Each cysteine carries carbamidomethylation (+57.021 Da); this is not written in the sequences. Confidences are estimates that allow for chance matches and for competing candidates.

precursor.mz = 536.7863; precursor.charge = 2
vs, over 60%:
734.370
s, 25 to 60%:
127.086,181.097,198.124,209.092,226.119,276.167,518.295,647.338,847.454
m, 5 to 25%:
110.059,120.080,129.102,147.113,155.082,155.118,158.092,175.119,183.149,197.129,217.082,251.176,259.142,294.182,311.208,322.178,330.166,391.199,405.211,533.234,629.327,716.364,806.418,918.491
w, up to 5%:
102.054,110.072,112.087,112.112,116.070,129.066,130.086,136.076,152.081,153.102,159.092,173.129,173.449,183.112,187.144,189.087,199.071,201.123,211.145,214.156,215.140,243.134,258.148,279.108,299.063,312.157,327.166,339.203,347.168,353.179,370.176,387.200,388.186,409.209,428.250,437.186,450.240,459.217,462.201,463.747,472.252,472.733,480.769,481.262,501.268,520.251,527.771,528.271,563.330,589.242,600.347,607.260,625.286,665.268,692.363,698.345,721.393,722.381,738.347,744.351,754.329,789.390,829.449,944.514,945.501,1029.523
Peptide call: (+26)-QALSEIETR
Certainty: 90%
Other possibilities: none in contention
Theoretical neutral mass: 1071.5560 Da; Mass error: +1.9 ppm; Matched intensity: 69%; Organism: Mus musculus; Neutral mass: 1071.558 Da
Fragment ions:
mz,ion
175.119,y1
276.167,y2
405.211,y3
518.295,y4
647.338,y5
734.370,y6
847.454,y7
918.491,y8
155.082,b1
226.119,b2
339.203,b3
158.092,y1-NH3
259.142,y2-NH3
387.200,y3-H2O
388.186,y3-NH3
501.268,y4-NH3
629.327,y5-H2O
716.364,y6-H2O
829.449,y7-H2O
209.092,b2-NH3
322.178,b3-NH3
409.209,b4-NH3
127.086,a1
198.124,a2
311.208,a3
528.271,prec-NH3++
173.129,int(LS-CO)
183.112,int(LS-H2O)
189.087,int(SE-CO)
199.071,int(SE-H2O)
201.123,int(LS)
215.140,int(EI-CO)
217.082,int(SE)
243.134,int(EI)
312.157,int(LSE-H2O)
330.166,int(LSE)
102.054,imm E
112.087,imm R-NH3

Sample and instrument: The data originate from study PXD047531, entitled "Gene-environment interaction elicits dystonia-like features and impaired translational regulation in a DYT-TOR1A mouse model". Taxonomy: Mus musculus. For digestion, trypsin was used. Recorded with HCD fragmentation (instrument: Orbitrap Fusion).